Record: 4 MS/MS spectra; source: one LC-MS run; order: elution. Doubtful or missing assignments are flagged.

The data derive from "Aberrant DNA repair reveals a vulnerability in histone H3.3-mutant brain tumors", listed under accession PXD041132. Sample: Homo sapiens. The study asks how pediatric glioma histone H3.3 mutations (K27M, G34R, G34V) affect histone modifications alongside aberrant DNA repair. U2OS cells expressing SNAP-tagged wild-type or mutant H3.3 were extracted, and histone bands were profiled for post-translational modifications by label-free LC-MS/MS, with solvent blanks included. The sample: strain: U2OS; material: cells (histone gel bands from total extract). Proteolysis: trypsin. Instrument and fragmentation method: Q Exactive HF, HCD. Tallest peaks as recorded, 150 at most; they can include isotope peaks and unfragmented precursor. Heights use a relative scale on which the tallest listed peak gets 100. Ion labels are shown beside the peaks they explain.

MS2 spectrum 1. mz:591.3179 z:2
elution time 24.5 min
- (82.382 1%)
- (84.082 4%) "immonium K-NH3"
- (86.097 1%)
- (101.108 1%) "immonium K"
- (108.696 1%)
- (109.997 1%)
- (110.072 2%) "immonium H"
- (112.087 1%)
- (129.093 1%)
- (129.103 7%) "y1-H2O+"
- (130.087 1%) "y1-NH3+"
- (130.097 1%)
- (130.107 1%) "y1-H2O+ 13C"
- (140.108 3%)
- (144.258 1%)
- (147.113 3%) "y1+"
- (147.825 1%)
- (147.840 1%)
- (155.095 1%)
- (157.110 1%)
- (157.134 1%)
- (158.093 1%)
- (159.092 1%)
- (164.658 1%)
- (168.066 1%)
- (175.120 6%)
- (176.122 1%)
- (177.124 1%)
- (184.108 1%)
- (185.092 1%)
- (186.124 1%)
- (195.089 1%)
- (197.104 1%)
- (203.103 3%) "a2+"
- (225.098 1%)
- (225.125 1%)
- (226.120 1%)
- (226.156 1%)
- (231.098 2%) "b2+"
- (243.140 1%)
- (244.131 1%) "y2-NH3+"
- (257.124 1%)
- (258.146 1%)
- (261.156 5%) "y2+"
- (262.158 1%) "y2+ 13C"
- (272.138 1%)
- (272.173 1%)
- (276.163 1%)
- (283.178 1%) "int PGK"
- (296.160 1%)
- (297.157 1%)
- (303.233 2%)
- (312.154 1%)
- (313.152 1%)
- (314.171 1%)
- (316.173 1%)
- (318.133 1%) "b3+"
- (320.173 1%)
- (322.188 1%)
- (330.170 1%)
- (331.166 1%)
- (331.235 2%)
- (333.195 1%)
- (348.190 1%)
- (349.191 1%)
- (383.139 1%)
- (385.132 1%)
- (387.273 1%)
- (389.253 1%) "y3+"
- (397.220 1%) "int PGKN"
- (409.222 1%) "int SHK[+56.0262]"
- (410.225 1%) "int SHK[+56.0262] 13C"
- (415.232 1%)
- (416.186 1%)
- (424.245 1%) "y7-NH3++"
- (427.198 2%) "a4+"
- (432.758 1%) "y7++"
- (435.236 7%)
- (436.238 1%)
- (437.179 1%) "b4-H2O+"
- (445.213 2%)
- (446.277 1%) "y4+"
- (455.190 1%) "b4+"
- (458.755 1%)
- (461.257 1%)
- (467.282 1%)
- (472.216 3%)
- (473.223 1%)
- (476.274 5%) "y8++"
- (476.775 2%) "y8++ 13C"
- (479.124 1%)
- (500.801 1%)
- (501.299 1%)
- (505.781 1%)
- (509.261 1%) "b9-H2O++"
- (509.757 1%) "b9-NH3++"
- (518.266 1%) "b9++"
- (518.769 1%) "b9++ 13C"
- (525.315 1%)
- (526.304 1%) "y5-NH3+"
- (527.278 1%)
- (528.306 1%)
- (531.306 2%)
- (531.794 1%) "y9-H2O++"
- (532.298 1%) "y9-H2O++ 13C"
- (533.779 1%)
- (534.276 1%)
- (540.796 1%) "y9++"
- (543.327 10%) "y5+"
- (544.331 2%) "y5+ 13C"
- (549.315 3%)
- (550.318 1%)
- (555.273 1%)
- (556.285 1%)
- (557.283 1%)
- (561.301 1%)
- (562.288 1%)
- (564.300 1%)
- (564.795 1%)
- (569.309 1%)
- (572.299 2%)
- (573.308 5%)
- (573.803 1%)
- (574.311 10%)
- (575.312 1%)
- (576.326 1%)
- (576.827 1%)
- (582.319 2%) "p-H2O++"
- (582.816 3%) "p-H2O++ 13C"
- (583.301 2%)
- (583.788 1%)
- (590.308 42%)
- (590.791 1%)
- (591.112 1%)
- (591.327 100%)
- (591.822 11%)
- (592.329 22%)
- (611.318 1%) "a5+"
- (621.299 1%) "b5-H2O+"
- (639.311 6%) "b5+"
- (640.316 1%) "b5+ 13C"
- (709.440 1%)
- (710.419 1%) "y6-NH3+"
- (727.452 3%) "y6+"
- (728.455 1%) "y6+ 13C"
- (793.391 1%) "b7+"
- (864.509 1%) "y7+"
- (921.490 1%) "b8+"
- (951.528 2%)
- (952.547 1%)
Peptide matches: {"TESHK[+56.0262]PGKNK": 0.90}
Order taken from the database: none

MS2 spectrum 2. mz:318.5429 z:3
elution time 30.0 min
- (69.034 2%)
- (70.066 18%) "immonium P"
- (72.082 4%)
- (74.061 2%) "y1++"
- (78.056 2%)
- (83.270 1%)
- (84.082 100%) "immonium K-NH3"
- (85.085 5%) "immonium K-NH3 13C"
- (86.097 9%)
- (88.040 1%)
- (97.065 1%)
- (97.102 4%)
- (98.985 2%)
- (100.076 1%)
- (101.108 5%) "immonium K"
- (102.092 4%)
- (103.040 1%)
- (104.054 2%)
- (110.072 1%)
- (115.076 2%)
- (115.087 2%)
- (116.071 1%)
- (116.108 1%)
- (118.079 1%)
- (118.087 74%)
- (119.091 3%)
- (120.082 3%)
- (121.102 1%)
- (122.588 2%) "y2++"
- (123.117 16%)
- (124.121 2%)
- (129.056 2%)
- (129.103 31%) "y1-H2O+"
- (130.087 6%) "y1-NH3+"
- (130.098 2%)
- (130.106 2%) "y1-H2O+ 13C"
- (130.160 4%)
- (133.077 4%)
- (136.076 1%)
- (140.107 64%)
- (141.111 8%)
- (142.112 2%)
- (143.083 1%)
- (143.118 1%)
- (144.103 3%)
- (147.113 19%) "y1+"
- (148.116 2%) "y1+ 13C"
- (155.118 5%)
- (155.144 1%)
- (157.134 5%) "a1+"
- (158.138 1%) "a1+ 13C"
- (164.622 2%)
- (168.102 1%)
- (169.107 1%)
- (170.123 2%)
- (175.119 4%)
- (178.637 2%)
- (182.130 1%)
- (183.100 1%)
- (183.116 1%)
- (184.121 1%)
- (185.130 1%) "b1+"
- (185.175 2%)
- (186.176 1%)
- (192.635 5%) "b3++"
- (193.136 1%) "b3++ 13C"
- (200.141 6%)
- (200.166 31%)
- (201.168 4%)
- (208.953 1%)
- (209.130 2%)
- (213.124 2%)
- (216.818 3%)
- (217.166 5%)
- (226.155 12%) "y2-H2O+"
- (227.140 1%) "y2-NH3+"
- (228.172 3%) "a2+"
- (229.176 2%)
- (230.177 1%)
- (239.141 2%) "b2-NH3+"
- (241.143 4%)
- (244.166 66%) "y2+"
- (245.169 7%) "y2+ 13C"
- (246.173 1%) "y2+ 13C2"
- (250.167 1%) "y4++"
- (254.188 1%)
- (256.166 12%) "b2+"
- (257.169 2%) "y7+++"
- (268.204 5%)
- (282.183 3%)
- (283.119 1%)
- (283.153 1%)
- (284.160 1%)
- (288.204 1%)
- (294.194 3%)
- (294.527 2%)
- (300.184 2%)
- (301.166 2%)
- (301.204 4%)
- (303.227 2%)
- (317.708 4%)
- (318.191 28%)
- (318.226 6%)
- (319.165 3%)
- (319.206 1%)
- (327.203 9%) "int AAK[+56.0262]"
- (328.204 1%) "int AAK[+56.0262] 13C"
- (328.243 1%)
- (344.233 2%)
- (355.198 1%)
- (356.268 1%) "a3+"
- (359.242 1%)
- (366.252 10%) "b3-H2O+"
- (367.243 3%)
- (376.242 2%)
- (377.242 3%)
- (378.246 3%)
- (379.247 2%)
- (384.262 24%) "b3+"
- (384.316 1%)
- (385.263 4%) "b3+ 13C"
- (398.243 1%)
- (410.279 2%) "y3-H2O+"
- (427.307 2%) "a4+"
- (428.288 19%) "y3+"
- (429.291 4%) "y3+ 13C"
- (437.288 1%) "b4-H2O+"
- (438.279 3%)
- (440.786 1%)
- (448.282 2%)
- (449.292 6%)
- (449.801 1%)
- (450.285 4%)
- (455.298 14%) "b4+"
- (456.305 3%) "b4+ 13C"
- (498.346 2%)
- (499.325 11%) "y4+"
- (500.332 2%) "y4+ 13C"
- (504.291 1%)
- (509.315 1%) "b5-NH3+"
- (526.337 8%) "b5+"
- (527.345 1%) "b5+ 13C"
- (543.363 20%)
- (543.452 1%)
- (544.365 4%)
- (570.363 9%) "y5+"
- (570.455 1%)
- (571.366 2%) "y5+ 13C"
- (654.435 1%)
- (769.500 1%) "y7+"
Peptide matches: {"[+56.0262]-KAKAAK[+56.0262]PK": 0.35, "K[+56.0262]AKAAK[+56.0262]PK": 0.35, "KAK[+56.0262]AAK[+56.0262]PK": 0.20}
Localization is not certain.

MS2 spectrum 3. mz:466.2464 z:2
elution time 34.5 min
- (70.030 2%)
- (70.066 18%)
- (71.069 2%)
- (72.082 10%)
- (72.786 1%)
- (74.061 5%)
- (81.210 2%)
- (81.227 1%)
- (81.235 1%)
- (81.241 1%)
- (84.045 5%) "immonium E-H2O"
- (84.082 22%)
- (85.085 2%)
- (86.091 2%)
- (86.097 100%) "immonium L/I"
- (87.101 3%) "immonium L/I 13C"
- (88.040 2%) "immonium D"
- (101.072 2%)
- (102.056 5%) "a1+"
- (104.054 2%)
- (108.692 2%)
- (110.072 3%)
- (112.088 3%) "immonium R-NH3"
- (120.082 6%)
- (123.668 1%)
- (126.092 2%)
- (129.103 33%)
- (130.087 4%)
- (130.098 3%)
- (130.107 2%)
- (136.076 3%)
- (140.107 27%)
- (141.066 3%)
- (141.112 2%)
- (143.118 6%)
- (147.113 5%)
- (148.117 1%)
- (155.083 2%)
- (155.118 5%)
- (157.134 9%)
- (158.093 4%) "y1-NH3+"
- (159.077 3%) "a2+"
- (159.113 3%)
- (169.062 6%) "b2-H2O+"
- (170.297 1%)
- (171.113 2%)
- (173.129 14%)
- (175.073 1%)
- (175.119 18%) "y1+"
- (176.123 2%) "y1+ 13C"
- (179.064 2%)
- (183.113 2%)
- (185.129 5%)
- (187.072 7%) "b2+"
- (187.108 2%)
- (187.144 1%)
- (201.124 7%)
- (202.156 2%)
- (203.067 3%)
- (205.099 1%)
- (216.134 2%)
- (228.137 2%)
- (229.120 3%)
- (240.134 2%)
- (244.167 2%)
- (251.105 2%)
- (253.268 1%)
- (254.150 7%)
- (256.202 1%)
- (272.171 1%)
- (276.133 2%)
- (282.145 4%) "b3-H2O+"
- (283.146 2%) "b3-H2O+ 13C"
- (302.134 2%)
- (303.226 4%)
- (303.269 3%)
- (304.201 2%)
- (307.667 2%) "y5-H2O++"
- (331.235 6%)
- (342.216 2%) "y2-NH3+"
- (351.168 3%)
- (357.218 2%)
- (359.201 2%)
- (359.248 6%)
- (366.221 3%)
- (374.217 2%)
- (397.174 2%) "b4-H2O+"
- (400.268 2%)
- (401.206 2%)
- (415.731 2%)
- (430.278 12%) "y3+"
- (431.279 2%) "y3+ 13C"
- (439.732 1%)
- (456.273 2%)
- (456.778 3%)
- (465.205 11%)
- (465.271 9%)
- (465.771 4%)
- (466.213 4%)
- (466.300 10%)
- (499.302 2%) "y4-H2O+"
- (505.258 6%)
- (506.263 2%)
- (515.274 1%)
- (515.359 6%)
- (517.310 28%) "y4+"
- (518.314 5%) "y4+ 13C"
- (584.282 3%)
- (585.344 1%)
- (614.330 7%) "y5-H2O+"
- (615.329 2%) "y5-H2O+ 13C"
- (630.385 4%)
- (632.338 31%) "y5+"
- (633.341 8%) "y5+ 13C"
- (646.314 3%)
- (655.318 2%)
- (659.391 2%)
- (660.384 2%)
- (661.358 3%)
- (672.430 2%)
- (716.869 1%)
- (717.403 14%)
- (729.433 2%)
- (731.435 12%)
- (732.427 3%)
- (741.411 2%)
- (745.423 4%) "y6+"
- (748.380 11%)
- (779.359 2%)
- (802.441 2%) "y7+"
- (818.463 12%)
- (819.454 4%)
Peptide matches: {"EGLDSAK[+56.0262]R": 0.90}
Order taken from the database: A6-K7

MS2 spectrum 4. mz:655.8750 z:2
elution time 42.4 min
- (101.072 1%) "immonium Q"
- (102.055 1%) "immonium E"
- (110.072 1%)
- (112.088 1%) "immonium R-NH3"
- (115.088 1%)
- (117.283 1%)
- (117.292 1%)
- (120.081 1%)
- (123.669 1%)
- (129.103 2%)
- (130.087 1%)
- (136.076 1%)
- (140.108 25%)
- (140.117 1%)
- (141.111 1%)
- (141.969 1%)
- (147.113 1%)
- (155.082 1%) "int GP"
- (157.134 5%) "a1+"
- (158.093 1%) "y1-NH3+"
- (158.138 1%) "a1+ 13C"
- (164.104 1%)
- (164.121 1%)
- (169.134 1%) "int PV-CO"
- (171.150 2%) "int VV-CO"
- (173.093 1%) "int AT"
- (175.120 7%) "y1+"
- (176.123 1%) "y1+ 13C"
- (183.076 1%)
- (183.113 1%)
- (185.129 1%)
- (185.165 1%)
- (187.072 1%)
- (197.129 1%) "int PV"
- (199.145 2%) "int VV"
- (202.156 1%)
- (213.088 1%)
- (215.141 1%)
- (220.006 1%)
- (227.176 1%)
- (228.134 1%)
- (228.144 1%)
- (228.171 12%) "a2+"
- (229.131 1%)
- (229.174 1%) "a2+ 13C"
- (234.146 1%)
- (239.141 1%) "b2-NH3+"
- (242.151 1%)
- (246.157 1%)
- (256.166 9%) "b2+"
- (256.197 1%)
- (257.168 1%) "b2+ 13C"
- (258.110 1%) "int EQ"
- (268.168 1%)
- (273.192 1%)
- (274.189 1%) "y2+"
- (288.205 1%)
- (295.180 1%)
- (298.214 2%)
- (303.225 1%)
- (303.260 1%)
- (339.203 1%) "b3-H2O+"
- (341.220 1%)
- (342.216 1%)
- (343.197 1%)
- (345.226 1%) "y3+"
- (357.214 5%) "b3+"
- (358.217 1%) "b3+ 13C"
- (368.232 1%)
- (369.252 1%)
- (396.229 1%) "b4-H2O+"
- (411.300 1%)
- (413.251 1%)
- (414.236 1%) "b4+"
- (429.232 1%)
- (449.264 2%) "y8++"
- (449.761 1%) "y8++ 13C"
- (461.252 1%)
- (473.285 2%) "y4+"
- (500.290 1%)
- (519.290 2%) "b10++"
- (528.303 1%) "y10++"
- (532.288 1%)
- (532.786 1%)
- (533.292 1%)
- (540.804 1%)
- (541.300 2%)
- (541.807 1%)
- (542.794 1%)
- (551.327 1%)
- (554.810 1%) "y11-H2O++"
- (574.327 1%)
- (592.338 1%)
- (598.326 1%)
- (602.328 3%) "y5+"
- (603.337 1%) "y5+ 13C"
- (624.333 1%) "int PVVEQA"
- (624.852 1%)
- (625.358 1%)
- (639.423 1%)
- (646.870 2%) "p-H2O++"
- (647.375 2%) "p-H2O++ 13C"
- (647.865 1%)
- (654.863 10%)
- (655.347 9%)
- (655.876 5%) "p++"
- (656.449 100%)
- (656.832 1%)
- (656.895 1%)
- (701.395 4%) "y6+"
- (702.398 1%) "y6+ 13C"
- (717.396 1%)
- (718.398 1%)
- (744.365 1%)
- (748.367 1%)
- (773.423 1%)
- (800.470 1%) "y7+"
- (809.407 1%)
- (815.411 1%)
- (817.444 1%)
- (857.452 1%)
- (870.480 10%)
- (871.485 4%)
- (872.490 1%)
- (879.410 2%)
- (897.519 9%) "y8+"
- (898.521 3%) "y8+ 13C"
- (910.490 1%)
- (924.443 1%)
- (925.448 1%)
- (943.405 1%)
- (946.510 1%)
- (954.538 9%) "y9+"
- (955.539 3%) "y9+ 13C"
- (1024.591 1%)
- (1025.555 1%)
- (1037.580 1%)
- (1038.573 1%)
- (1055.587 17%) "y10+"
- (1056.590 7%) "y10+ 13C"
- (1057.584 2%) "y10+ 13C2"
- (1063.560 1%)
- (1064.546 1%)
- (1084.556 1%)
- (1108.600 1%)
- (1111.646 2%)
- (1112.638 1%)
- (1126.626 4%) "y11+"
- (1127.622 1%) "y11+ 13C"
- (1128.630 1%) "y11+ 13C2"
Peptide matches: {"K[+56.0262]ATGPVVEQAVR": 0.90}
Order taken from the database: none